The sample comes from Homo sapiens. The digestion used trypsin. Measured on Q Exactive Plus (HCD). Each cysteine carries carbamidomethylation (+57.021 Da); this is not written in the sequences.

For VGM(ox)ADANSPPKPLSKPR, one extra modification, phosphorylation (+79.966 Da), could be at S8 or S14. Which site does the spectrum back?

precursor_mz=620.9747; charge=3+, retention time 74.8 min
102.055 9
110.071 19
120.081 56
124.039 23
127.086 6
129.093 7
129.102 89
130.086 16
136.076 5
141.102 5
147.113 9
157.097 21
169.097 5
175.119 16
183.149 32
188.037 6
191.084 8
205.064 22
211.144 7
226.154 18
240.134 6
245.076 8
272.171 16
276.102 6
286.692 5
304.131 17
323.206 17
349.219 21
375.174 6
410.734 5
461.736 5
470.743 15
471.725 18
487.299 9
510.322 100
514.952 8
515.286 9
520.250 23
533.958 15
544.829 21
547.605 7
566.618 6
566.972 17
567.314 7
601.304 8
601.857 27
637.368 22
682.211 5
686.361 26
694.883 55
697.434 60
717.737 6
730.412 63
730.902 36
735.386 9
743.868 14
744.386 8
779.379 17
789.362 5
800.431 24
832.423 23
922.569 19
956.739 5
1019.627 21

The observation of y9^2 at 510.322, y6 at 697.434 and y9 at 1019.627 is consistent with S8 and inconsistent with S14. The location is S8: VGM(ox)ADANS(ph)PPKPLSKPR.

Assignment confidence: 99%
Identified fragments: 129.102 -> a2 | 157.097 -> b2 | 175.119 -> y1 | 183.149 -> PL-CO internal | 205.064 -> GM(ox) internal | 211.144 -> PL internal | 226.154 -> PK internal | 240.134 -> b3-CH4SO | 272.171 -> y2 | 276.102 -> GM(ox)A internal | 304.131 -> b3 | 323.206 -> PPK internal | 349.219 -> y6^2 | 375.174 -> b4 | 487.299 -> y4 | 510.322 -> y9^2 | 544.829 -> y10-H3PO4^2 | 601.857 -> y11-H3PO4^2 | 637.368 -> y12-H3PO4^2 | 686.361 -> y12^2 | 694.883 -> y13-H3PO4^2 | 697.434 -> y6 | 730.412 -> y14-H3PO4^2 | 743.868 -> y13^2 | 779.379 -> y14^2 | 832.423 -> y16-H3PO4^2 | 922.569 -> y8 | 1019.627 -> y9